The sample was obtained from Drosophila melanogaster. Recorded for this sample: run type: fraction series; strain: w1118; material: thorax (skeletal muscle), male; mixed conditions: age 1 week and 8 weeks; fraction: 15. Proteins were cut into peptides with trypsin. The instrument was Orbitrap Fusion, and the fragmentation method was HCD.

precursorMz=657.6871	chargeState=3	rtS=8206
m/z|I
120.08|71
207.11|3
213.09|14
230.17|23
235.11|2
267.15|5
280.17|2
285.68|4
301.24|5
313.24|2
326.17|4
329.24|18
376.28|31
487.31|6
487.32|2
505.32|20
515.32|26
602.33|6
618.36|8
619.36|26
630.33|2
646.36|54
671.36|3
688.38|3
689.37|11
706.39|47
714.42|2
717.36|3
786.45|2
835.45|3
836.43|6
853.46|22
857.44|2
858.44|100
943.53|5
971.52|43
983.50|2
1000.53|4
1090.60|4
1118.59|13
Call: [TMT6plex]-VWMPDLFFSNEK[TMT6plex], probability 0.99
Mods: a TMT 6/10/11-plex tag on the N-terminus and a TMT 6/10/11-plex tag on K12; Monoisotopic mass: 1970.0378 Da; Cleavages seen: 10 of 11; From protein: Glutamate-gated chloride channel (GluClalpha, Q94900); Protein positions: 118-129; Neutral mass: 1970.039 Da
Assigned peaks:
imm(F)	120.08
internal FS-CO	207.11
internal PD	213.09
whole tag	230.17
internal FS	235.11
a1	301.24
internal PDL	326.17
b1	329.24
y1	376.28
y2-H2O	487.31
a2	487.32
y2	505.32
b2	515.32
y3-NH3	602.33
a3	618.36
y3	619.36
b3	646.36
y4-H2O	688.38
y4-NH3	689.37
y4	706.39
y5-H2O	835.45
y5-NH3	836.43
y5	853.46
b5	858.44
a6	943.53
b6	971.52
y6-NH3	983.50
y6	1000.53
a7	1090.60
b7	1118.59